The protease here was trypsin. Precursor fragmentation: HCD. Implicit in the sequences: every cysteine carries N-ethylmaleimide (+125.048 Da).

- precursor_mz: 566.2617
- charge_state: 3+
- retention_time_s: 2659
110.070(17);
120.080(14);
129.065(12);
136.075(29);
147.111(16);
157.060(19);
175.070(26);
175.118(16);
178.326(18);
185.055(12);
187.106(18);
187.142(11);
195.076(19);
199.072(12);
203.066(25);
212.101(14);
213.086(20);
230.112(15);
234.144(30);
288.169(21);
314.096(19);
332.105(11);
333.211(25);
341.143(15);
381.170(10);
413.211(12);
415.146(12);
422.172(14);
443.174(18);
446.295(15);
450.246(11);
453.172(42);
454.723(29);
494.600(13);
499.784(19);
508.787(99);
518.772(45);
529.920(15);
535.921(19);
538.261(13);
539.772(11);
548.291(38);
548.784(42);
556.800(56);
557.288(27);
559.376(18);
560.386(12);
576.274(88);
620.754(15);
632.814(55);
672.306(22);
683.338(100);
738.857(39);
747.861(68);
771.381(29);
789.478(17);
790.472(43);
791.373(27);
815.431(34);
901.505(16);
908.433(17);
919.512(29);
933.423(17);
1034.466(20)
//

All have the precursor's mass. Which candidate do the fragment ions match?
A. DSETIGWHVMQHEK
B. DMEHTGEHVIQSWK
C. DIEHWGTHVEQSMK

Candidate A: DSETIGWHVMQHEK. Matched ions (b and y): 13 for A, 3 for B and 3 for C.

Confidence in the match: 99%
What each peak is: H immonium (110.070); y1 (147.111); a2 (175.070); b2-H2O (185.055); b2 (203.066); b3-H2O (314.096); b3 (332.105); y3 (413.211); b4-H2O (415.146); y7²⁺ (454.723); y9²⁺ (576.274); y10²⁺ (632.814); y5 (672.306); y11²⁺ (683.338); y12-H2O²⁺ (738.857); y12²⁺ (747.861); y6 (771.381); y13²⁺ (791.373); y7 (908.433)